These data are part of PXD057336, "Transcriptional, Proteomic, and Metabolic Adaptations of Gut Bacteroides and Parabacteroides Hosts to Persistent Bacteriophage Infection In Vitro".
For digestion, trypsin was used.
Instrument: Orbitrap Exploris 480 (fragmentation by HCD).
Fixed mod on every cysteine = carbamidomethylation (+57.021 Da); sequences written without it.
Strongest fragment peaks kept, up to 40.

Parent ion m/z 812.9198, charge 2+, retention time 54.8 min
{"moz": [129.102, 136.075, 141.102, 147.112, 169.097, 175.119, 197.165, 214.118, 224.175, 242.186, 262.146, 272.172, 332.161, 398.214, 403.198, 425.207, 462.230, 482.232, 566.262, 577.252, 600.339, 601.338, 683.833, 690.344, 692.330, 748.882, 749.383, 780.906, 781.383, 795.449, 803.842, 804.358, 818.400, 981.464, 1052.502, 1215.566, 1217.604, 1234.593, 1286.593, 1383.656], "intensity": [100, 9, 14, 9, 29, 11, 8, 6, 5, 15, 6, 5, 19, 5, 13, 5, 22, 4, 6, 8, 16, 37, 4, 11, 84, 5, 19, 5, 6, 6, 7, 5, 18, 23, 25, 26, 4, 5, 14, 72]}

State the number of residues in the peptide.
It has 14 residues.

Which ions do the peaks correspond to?
692.330	y12^2+
1383.656	y12
169.097	int(PA)
1215.566	y10
1052.502	y9
981.464	y8
462.230	y4
332.161	int(PAY)
818.400	y7
242.186	b2
141.102	int(PA-28)
1286.593	y11
403.198	int(PAYA)
690.344	y6
175.119	y1
136.075	imm. Y
577.252	y5
566.262	int(PAYAY)
224.175	b2-18
482.232	y8-18^2+

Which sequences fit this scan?
KIPAYAYQLDGTER [0.99]

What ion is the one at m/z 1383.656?
The m/z 1383.656 peak is y12, meaning the last 12 residues (PAYAYQLDGTER), charge 1+.